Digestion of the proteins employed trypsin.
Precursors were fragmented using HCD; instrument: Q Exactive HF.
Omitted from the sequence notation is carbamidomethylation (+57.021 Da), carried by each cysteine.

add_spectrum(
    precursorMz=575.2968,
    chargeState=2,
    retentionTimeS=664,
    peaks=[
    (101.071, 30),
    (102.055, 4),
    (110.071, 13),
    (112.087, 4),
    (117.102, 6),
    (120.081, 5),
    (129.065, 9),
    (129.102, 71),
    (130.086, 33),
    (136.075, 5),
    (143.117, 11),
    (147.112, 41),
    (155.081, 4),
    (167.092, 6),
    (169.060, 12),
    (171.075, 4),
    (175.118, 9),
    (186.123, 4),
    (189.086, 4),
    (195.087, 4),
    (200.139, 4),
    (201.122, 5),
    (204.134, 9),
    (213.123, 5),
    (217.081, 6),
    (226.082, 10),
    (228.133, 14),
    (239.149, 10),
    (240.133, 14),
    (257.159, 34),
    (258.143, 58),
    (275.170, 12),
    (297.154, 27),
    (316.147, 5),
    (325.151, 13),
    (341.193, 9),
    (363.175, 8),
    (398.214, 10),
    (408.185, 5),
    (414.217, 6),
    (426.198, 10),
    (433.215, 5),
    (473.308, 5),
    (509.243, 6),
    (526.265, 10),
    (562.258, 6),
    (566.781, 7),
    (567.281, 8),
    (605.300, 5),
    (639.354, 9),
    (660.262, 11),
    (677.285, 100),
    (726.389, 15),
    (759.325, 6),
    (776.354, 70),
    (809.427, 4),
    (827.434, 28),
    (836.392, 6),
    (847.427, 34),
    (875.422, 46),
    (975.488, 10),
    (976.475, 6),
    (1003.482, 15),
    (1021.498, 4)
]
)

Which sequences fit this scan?
RFEEDVVQK
Confidence: 99%

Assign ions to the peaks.
y1 147.112; y2 275.170; y4 473.308; b3 433.215; b4 562.258; b5 677.285; b6 776.354; b7 875.422; b8 1003.482; y1-H2O 129.102; y1-NH3 130.086; y2-H2O 257.159; y2-NH3 258.143; b5-NH3 660.262; b6-NH3 759.325; a7 847.427; a8 975.488; precursor-NH3^2 566.781; int VQ-CO 200.139; int VQ 228.133; imm Q 101.071; imm E 102.055; imm R-NH3 112.087; imm F 120.081; precursor-NH3^2 M+1 567.281

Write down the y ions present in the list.
y1, y2 and y4.